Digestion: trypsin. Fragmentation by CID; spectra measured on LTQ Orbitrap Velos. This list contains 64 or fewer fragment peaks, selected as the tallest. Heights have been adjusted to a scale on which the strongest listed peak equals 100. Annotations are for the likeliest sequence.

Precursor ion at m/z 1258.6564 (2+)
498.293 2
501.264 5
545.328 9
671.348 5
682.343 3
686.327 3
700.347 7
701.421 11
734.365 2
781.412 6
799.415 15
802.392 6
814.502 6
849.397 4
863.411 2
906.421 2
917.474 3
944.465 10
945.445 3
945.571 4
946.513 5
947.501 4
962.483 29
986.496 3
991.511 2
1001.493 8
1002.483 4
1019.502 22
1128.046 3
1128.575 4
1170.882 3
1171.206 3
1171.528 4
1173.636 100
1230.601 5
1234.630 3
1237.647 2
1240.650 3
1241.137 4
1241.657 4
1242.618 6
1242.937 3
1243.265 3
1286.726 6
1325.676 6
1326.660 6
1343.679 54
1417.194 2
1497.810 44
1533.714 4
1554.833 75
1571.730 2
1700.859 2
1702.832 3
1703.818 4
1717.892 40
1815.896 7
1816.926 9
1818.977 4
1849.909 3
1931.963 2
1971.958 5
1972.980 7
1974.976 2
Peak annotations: {"y(5)": 545.33, "y(7)": 701.42, "y(8)": 814.50, "y(11)": 1173.64, "y(12)": 1286.73, "y(14)": 1497.81, "y(15)": 1554.83, "y(16)": 1717.89, "y(18)": 1931.96, "b(5)": 498.29, "b(7)": 700.35, "b(8)": 799.42, "b(9)": 962.48, "b(10)": 1019.50, "b(12)": 1230.60, "b(13)": 1343.68, "b(16)": 1702.83, "b(17)": 1815.90, "b(19)": 1971.96, "y(16)-17": 1700.86, "b(7)-18": 682.34, "b(8)-18": 781.41, "b(9)-18": 944.47, "b(10)-18": 1001.49, "b(13)-18": 1325.68, "b(13)-17": 1326.66, "a(10)": 991.51}
Sequence: VGILDSDVYGPNIPMMLGVSTLPK
Match probability: 90%
Calculated mass: 2515.3066 Da | Matched intensity: 78% | Bonds covered: 11 of 23 | Neutral mass: 2515.298 Da | Residues whose order the peaks leave open: V1-D5, P11-N12, P14-M16, G18-V19, S20-K24